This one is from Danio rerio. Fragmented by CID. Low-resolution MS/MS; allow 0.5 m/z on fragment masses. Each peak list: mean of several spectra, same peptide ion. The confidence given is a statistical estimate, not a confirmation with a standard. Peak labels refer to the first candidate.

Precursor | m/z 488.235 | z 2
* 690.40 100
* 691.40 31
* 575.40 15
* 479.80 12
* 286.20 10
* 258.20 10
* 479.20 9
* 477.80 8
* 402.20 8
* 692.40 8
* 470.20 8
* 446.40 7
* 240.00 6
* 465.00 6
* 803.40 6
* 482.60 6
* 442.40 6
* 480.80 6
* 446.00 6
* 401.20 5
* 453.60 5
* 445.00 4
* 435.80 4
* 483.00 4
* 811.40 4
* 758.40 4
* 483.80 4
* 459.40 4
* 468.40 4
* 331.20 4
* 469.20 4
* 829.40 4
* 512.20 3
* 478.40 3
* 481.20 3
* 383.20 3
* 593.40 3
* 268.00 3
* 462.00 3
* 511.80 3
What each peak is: a3 (258.20), b3 (286.20), y3 (331.20), b4-H2O (383.20), b4 (401.20), y7 2+ (402.20), y4 (446.40), prec-H2O 2+ (479.20), b5-H2O (512.20), y5 (575.40), y6 (690.40), y6 isotope (691.40), b7 (758.40), y7 (803.40), b8-H2O (811.40), b8 (829.40)
Ranking: {"DGIDEDIAK": 0.99}
Calculated mass: 974.4557 Da | Matched intensity: 64% | Bond coverage: 7 of 8 | Residues the ladder does not order: D1-G2